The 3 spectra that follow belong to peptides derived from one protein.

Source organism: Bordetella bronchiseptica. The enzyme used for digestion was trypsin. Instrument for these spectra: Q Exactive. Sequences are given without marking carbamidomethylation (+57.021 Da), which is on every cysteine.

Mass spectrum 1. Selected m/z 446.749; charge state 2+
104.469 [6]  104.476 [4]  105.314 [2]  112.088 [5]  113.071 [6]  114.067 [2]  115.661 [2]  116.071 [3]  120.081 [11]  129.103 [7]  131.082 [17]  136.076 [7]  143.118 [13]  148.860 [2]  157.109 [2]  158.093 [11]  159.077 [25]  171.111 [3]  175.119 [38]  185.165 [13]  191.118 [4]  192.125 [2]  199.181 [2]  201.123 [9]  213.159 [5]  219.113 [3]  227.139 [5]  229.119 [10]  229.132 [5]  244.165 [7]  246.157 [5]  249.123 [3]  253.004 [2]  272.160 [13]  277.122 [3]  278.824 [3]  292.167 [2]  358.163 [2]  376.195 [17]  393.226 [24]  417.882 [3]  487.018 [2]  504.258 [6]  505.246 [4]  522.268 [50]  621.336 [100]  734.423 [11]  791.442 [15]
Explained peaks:
* 175.119 = y1
* 246.157 = y2
* 393.226 = y3
* 522.268 = y4
* 621.336 = y5
* 734.423 = y6
* 791.442 = y7
* 159.077 = b2
* 272.160 = b3
* 157.109 = y1-18
* 158.093 = y1-17
* 229.132 = y2-17
* 376.195 = y3-17
* 504.258 = y4-18
* 505.246 = y4-17
* 131.082 = a2
* 244.165 = a3
* 143.118 = internal-GI-28
* 171.111 = internal-GI
* 185.165 = internal-IV-28
* 191.118 = internal-FA-28
* 201.123 = internal-VE-28
* 213.159 = internal-IV
* 219.113 = internal-FA
* 229.119 = internal-VE
* 112.088 = imm. R-17
* 120.081 = imm. F
Likeliest peptide: TGIVEFAR (99%)

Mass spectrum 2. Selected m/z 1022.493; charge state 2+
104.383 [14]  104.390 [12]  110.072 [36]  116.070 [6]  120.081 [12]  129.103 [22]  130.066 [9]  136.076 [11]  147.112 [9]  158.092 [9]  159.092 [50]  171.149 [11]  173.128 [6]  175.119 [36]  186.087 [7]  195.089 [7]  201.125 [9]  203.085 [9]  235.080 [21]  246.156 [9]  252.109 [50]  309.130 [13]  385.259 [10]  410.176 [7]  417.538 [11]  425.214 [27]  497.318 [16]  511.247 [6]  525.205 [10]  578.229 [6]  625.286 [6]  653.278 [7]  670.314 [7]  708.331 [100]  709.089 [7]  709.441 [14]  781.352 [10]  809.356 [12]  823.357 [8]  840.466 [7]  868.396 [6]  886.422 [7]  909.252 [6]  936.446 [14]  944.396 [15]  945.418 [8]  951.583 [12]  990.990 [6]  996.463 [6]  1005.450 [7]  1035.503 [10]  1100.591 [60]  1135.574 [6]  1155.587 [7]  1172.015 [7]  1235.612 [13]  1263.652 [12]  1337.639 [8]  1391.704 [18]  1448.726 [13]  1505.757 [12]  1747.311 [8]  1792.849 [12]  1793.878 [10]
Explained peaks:
* 175.119 = y1
* 425.214 = y3
* 708.331 = y6
* 823.357 = y7
* 936.446 = y8
* 1035.503 = y9
* 1235.612 = y11
* 1391.704 = y13
* 1448.726 = y14
* 1792.849 = y18
* 252.109 = b2
* 309.130 = b3
* 410.176 = b4
* 525.205 = b5
* 809.356 = b9
* 158.092 = y1-17
* 235.080 = b2-17
* 578.229 = b6-18
* 173.128 = internal-VT-28
* 186.087 = internal-AGG
* 195.089 = internal-HG
* 201.125 = internal-VT
* 110.072 = imm. H
* 136.076 = imm. Y
Likeliest peptide: NHGTDAGGVTVVIDPADYSR (99%)

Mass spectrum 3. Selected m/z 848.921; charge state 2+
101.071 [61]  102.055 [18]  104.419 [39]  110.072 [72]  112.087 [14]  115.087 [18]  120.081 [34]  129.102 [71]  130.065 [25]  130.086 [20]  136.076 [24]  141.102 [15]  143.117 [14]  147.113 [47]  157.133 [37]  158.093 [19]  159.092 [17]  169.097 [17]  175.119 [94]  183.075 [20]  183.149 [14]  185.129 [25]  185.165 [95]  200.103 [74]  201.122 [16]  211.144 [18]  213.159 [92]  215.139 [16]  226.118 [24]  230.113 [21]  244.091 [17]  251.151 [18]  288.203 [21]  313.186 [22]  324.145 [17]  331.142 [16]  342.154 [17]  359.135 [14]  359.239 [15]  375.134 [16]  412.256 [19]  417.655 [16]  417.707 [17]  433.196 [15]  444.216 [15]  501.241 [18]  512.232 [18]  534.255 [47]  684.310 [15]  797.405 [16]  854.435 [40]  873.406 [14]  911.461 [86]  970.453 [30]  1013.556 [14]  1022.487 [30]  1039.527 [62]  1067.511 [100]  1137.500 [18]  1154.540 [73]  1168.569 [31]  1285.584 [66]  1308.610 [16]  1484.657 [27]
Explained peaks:
* 175.119 = y1
* 288.203 = y2
* 359.239 = y3
* 797.405 = y7
* 854.435 = y8
* 911.461 = y9
* 1039.527 = y10
* 1154.540 = y11
* 1285.584 = y12
* 1484.657 = y14
* 213.159 = b2
* 412.256 = b4
* 158.093 = y1-17
* 1022.487 = y10-17
* 1137.500 = y11-17
* 185.165 = a2
* 313.186 = internal-LAQ
* 331.142 = internal-AQM
* 375.134 = internal-QMD
* 101.071 = imm. Q
* 112.087 = imm. R-17
* 136.076 = imm. Y
Likeliest peptide: VLAQMDQGGSTSYALR (99%)

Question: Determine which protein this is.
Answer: Bifunctional purine biosynthesis protein PurH (purH, A0ABR4RB19).

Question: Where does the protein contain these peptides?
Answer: TGIVEFAR (14-21), NHGTDAGGVTVVIDPADYSR (138-157), VLAQMDQGGSTSYALR (158-173).

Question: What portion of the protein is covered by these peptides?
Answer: Covered: 44 of 529 residues = 8%.